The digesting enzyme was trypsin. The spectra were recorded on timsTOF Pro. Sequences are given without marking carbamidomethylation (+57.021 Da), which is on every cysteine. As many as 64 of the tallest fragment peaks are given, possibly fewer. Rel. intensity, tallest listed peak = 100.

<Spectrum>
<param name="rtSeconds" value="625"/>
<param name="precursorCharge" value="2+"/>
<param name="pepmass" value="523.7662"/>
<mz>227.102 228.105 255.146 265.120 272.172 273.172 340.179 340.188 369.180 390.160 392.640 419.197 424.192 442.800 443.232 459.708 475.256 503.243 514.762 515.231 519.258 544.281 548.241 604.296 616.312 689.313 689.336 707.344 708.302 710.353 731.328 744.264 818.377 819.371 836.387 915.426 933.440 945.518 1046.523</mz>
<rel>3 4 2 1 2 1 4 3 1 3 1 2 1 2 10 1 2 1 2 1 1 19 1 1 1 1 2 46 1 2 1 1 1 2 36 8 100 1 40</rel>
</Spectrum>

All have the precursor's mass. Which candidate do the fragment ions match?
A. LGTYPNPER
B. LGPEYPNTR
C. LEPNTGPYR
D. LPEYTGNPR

(D)
Matched fragment ions of the b and y series: 1 for A, 1 for B, 3 for C and 8 for D.

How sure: 0.99
Labelled peaks: 227.10 = int(PE); 255.15 = y2-NH3; 272.17 = y2; 340.19 = b3; 443.23 = y4; 514.76 = prec-H2O++; 544.28 = y5; 604.30 = b5; 689.34 = y6-H2O; 707.34 = y6; 818.38 = y7-H2O; 836.39 = y7; 915.43 = y8-H2O; 933.44 = y8; 1046.52 = prec